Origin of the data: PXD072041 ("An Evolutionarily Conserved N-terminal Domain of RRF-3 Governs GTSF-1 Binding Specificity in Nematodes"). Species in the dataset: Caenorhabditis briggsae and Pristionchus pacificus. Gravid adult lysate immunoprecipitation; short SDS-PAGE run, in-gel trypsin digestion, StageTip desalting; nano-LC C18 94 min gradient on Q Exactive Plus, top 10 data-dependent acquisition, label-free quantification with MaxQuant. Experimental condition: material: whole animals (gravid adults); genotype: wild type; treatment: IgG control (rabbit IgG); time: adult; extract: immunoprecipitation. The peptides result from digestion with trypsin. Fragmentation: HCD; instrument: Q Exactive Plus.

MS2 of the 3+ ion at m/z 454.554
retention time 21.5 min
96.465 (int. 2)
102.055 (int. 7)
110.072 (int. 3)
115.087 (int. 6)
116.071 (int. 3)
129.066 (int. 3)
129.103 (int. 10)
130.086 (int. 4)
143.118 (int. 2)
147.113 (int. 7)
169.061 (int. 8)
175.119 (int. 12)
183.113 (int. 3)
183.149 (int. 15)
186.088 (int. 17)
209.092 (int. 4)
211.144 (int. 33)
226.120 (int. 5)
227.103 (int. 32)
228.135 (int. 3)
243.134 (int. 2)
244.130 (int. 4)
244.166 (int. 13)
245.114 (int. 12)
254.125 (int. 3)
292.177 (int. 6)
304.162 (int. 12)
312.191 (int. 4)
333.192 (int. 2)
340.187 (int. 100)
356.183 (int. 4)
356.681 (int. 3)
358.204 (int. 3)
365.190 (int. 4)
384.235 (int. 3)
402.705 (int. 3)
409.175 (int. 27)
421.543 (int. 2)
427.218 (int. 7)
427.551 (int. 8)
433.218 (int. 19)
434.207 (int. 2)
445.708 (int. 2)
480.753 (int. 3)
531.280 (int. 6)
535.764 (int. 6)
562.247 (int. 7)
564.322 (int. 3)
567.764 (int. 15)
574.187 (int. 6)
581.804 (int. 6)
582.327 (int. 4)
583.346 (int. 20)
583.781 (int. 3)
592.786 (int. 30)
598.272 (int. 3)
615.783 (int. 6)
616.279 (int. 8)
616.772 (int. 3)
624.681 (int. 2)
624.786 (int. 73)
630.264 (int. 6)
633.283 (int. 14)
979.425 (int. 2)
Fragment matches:
175.119	y1 +R
304.162	y2 +E
562.247	y4 +EE
633.283	y5 +A
567.764	y9(2+)
624.786	y10(2+) +N
228.135	b2 +IN
384.235	b3 +R
365.190	b6(2+) +PTM[Oxidation]
535.764	y9-64(2+)
592.786	y10-64(2+)
615.783	y10-18(2+)
616.279	y10-17(2+)
564.322	b5-18
356.183	b6-18(2+)
433.218	prec-64(3+)
102.055	imm E
First choice: INRPTM[Oxidation]AEEER, confident, 99%
Modified residues: oxidation on M6
Formula: C54H92N18O21S
Theoretical neutral mass: 1360.6405 Da
Cleavages seen: 7 of 10
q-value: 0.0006
Species: Pristionchus pacificus
Neutral mass: 1360.640 Da
Order not fixed by the main ion series: P4-M6